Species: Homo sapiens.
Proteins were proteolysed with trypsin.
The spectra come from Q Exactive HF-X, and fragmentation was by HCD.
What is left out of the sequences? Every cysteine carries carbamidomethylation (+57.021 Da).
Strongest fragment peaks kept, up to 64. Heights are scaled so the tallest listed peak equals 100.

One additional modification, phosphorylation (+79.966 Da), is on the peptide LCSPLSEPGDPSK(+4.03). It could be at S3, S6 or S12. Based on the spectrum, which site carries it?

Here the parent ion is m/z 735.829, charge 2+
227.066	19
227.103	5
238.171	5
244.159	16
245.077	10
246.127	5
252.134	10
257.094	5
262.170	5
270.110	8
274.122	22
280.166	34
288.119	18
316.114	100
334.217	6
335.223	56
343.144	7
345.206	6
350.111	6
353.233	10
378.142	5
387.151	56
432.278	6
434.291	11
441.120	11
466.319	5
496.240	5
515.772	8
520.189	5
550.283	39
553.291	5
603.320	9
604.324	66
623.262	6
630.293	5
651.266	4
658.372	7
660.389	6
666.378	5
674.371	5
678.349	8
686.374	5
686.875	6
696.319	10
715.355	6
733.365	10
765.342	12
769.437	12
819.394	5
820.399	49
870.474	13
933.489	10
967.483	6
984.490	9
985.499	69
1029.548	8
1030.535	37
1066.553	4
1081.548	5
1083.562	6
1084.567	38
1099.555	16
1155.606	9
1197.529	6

b(3) at 441.120, y(8) at 820.399 and y(10) at 1030.535: consistent with S3, not with S6. S3 fits y(3) at 335.223, y(6) at 604.324 and y(8) at 820.399; the alternative, S12, fails to. The site is S3, and the peptide is written LCS(+79.97)PLSEPGDPSK(+4.03).

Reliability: firm
Fragment ions:
y(2): 238.171
a(2): 246.127
PGD internal: 270.110
b(2): 274.122
y(3): 335.223
b(3)-H3PO4: 343.144
S(+79.97)PL internal: 378.142
b(3): 441.120
y(10)^2: 515.772
y(11)-H3PO4^2: 550.283
y(6): 604.324
y(12)-H3PO4^2: 630.293
y(7)-H2O: 715.355
y(7): 733.365
y(8): 820.399
y(9): 933.489
y(10): 1030.535
y(11)-H3PO4: 1099.555
y(11): 1197.529